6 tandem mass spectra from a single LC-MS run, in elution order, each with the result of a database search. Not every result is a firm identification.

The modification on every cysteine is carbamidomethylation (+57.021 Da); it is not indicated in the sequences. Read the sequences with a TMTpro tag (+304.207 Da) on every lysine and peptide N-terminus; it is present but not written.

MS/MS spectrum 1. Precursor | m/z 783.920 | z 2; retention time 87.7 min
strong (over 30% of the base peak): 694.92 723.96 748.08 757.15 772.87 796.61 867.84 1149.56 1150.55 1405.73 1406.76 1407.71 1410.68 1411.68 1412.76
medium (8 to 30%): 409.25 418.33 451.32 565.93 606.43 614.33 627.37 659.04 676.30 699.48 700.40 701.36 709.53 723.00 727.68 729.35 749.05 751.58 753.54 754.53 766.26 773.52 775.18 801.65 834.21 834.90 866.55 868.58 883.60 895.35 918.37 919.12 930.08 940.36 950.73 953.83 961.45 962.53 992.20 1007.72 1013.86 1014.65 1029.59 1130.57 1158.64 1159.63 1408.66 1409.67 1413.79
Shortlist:
* LGMFLYEYAR [fair, 70%]
* another sequence or form [speculative, 30%]
Annotation:
409.25	y3
418.33	b1
606.43	b3
753.54	b4
775.18	parent-H2O²⁺
866.55	b5
961.45	y7
1029.59	b6
1149.56	y9
1158.64	b7

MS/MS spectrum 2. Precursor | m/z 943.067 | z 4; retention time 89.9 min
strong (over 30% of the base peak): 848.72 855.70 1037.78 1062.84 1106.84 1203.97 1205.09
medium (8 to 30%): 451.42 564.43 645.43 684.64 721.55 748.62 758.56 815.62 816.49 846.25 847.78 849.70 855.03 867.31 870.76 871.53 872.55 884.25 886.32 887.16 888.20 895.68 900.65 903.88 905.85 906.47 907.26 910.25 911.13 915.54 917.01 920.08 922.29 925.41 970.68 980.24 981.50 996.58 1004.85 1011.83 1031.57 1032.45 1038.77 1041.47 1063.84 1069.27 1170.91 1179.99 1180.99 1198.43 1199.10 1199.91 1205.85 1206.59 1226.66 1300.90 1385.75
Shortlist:
* LNIIIVAEGAIDKN(deam)GKPITSEDIK [firm, 98%]
Annotation:
451.42	y1
564.43	y2
645.43	b3
758.56	b4
848.72	y10²⁺
871.53	b5
970.68	b6
980.24	b13²⁺
996.58	y6
1004.85	y20³⁺
1037.78	b14²⁺
1041.47	b7
1170.91	b8 or y13-H2O²⁺
1179.99	y13²⁺
1206.59	y8

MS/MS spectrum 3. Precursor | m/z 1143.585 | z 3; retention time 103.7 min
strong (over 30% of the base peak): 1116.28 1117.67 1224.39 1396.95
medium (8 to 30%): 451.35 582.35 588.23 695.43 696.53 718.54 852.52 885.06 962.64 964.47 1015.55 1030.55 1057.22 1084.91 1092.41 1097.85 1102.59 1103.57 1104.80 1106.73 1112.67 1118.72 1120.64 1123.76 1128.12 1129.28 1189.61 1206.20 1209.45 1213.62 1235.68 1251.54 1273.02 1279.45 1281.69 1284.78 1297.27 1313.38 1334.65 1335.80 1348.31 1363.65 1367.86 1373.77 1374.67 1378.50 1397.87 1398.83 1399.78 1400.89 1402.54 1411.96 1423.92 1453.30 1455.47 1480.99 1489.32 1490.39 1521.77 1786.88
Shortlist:
* LVTSPCCIVTSTYGWTAN(deam)MERIMK as its M+1 isotope [fair, 80%]
* another sequence or form [speculative, 20%]
Annotation:
451.35	y1
582.35	y2
695.43	y3
885.06	b13-H2O²⁺
962.64	b6 or y5-H2O
1015.55	b15²⁺
1057.22	b16-H2O²⁺
1224.39	b19²⁺
1235.68	b8
1334.65	b9
1396.95	y21-H2O²⁺
1423.92	b22²⁺
1489.32	b23²⁺
1786.88	b13

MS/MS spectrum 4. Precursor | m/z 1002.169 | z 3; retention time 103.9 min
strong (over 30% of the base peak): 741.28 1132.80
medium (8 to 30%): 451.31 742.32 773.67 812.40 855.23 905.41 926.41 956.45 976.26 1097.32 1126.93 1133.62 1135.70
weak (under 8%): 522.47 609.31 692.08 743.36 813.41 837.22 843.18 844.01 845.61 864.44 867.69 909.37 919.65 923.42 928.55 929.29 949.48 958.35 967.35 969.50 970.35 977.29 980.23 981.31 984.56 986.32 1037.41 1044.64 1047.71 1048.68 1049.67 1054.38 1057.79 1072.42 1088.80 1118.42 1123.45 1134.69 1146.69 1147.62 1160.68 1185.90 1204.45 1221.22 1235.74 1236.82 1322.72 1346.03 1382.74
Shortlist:
* LGLALNYSVFYYEIQNAPEQACH [good, 90%]
Annotation:
741.28	y6
742.32	y6 isotope
773.67	b11²⁺
812.40	y7
813.41	y7 isotope
855.23	b12²⁺
909.37	y8-NH3
919.65	b13²⁺
926.41	y8
976.26	b14²⁺
1037.41	y9-NH3
1054.38	y9
1097.32	b16²⁺
1132.80	b17²⁺
1235.74	b9
1236.82	b9 isotope
1382.74	b10

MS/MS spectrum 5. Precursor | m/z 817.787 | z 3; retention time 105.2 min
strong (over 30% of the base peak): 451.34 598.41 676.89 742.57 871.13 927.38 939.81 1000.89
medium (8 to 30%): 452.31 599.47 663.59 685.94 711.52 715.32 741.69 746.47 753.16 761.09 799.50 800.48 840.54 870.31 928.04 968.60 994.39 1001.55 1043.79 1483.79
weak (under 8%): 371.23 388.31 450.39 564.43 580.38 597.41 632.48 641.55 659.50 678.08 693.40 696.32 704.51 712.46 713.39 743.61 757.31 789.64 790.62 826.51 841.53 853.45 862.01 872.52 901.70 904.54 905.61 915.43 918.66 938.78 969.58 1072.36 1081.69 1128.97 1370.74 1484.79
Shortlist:
* MAATFIGN(deam)STAIQELFK [good, 90%]
Annotation:
451.34	y1
452.31	y1 isotope
580.38	y2-H2O
598.41	y2
599.47	y2 isotope
676.89	b11-H2O²⁺
685.94	b11²⁺
693.40	y3-H2O
711.52	y3
712.46	y3 isotope
742.57	b12²⁺
826.51	b5
840.54	y4
841.53	y4 isotope
862.01	b14-H2O²⁺
871.13	b14²⁺
918.66	b15-H2O²⁺
927.38	b15²⁺
968.60	y5
969.58	y5 isotope
1000.89	b16²⁺
1081.69	y6
1370.74	b11
1483.79	b12
1484.79	b12 isotope

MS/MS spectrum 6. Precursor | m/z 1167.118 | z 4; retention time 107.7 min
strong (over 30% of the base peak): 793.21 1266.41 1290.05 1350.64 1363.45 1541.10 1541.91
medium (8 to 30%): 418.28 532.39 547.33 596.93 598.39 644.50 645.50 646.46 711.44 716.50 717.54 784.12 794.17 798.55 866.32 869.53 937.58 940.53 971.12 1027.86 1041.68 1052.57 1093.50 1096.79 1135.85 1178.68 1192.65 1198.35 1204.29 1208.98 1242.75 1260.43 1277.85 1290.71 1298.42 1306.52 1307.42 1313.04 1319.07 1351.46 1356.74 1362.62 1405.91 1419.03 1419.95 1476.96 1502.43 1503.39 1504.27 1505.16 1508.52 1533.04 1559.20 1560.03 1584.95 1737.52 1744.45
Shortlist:
* SGSAADTQAVADAVTYQLGFHSIELNEPPLVHTAASLFK as its M+1 isotope [tentative, 55%]
* SGSAADTQAVADAVTYQ(deam)LGFHSIELNEPPLVHTAASLFK [speculative, 15%]
* SGSAADTQAVADAVTYQLGFHSIELN(deam)EPPLVHTAASLFK [speculative, 10%]
* another sequence or form [speculative, 20%]
Annotation for the first candidate:
598.39	y2
711.44	y3
793.21	y12²⁺ or b6
798.55	y4
869.53	y5
940.53	y6
971.12	y15²⁺ or b17²⁺
1041.68	y7
1093.50	b9
1135.85	y18²⁺
1178.68	y8
1192.65	b10
1198.35	b21²⁺
1204.29	y19²⁺
1266.41	b34³⁺
1277.85	y20²⁺ or y9
1290.05	b35³⁺
1298.42	b23²⁺
1306.52	y21²⁺
1350.64	a12 or b37-H2O³⁺
1362.62	b24²⁺ or y22²⁺
1508.52	y24²⁺
1541.10	b27²⁺
1559.20	y25²⁺
1584.95	y12

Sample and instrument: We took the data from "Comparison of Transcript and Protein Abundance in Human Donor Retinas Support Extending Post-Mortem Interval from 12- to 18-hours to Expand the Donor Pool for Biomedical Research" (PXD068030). Sampled organism(s): Homo sapiens. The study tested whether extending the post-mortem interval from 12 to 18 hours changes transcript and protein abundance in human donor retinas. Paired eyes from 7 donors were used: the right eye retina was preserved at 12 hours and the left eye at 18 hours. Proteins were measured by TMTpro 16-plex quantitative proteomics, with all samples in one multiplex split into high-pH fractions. Conditions of this sample: material: retina (macular punch inferior to fovea); mixed in multiplex: post-mortem interval 12 h and 18 h, 7 donors; fraction: high pH fraction 33% acetonitrile. The protease here was trypsin. The mass spectrometer used was Orbitrap Eclipse, with CID as the fragmentation method. Fragments were measured at unit resolution, so match them within 0.5 m/z.